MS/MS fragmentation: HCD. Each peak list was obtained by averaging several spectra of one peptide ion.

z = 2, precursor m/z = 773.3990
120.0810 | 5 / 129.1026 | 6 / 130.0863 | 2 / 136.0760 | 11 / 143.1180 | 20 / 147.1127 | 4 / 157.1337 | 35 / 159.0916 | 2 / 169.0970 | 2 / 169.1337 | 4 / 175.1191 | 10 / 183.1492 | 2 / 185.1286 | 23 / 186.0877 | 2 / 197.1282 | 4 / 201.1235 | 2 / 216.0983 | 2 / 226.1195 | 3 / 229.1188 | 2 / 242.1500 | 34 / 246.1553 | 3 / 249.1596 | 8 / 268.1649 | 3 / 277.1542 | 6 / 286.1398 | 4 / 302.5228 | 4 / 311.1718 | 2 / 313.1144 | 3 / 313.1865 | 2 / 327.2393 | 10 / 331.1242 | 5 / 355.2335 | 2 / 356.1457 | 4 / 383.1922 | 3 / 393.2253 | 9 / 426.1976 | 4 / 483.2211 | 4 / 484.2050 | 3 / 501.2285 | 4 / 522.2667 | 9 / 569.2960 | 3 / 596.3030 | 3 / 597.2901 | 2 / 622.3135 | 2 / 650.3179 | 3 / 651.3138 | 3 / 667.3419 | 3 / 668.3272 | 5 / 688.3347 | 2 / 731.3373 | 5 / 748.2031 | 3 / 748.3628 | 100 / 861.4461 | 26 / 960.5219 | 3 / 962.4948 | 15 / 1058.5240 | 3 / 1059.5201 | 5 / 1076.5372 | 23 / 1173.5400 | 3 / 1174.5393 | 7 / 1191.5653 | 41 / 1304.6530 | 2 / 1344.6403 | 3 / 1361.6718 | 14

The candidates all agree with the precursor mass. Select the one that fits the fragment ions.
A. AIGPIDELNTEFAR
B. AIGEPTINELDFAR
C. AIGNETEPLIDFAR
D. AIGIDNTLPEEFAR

The answer is AIGIDNTLPEEFAR, option D. The counts of b and y ions that match are 8 for A, 8 for B, 8 for C and 15 for D.

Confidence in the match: very high
What each peak is: 120.0810 = imm. F | 157.1337 = a2 | 175.1191 = y1 | 185.1286 = b2 | 201.1235 = internal-ID-CO | 216.0983 = internal-NT | 229.1188 = internal-ID | 242.1500 = b3 | 246.1553 = y2 | 286.1398 = internal-GID | 313.1144 = internal-DNT-H2O | 327.2393 = a4 | 331.1242 = internal-DNT | 355.2335 = b4 | 356.1457 = internal-PEE | 393.2253 = y3 | 522.2667 = y4 | 651.3138 = y5 | 667.3419 = b7-H2O | 668.3272 = b7-NH3 | 731.3373 = y6-NH3 | 748.3628 = y6 | 861.4461 = y7 | 962.4948 = y8 | 1058.5240 = y9-H2O | 1059.5201 = y9-NH3 | 1076.5372 = y9 | 1174.5393 = y10-NH3 | 1191.5653 = y10 | 1304.6530 = y11 | 1344.6403 = y12-NH3 | 1361.6718 = y12